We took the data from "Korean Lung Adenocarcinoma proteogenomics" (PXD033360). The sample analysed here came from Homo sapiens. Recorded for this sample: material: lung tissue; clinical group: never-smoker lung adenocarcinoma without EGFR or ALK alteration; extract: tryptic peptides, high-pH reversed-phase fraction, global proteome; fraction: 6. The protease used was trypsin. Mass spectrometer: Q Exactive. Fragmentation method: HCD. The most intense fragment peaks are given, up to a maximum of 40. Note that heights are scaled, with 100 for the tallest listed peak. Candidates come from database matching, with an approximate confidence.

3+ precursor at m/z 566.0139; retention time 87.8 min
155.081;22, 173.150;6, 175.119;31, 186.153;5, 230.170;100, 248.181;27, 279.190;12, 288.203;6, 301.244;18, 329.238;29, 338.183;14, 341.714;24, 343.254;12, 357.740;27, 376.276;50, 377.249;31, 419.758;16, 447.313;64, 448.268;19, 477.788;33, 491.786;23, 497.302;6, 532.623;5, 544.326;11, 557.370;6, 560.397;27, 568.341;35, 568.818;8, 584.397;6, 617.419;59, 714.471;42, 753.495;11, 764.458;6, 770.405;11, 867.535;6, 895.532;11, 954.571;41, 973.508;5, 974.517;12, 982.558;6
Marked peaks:
  376.276 y1 +K[TMT6plex]
  447.313 y2 +A
  560.397 y3 +L
  617.419 y4 +G
  714.471 y5 +P
  357.740 y5 2+
  341.714 b5 2+
  419.758 b7 2+ +VG
  895.532 b8 +G
  448.268 b8 2+
  982.558 b9 +S
  491.786 b9 2+
  568.818 b11 2+ +PG
  497.302 b3-NH3
  568.341 b4-NH3
  764.458 b6-NH3
  867.535 a8
  954.571 a9
  155.081 int PG
  230.170 whole tag
Proposed sequence: [TMT6plex]-RAGAPVGGSPGLAK[TMT6plex]
Conf.: 99%
Also possible: none close
Elemental formula: C69[13C]8H132N20[15N]2O20
Calculated monoisotopic mass: 1695.0197 Da
Precursor mass error: +0.1 ppm
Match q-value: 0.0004
Source protein: Helicase SRCAP (SRCAP, Q6ZRS2)
Protein's organism: Homo sapiens
Neutral mass: 1695.020 Da
Order taken from the database: R1-P5, V6-G7